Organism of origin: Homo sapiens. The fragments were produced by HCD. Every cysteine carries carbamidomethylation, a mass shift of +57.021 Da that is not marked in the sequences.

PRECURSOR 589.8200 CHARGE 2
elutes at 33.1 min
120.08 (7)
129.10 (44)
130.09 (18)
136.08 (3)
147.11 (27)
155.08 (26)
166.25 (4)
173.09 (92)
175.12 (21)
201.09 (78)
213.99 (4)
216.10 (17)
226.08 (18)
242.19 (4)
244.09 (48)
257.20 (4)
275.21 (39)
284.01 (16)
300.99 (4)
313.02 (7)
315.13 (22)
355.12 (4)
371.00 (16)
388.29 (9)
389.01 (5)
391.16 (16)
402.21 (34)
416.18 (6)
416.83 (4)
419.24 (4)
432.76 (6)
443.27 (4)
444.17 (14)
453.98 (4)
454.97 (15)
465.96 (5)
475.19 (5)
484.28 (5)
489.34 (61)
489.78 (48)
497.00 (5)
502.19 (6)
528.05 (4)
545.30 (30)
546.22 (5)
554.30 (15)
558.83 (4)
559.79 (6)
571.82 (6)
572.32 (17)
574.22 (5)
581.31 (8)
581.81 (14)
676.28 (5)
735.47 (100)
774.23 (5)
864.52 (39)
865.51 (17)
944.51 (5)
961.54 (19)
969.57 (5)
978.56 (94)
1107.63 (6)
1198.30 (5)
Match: AENEFVTIKK
Match confidence: low, 45%
Also possible: AENEFVTLKK (low, 45%)
Leucine and isoleucine cannot be told apart here.
Neutral mass: 1177.625 Da
Matched peaks, taking the likeliest candidate:
* 120.08 = immonium F
* 129.10 = y1-18
* 130.09 = y1-17
* 147.11 = y1
* 173.09 = a2
* 201.09 = b2
* 216.10 = EN-28 internal
* 226.08 = EN-18 internal
* 242.19 = IK internal
* 244.09 = EN internal
* 257.20 = y2-18
* 275.21 = y2
* 315.13 = b3
* 388.29 = y3
* 391.16 = NEF internal
* 416.18 = a4
* 432.76 = y7^2+
* 444.17 = b4
* 489.34 = y4
* 489.78 = y8^2+
* 545.30 = y9-18^2+
* 554.30 = y9^2+
* 581.31 = precursor-17^2+
* 735.47 = y6
* 864.52 = y7
* 961.54 = y8-17
* 978.56 = y8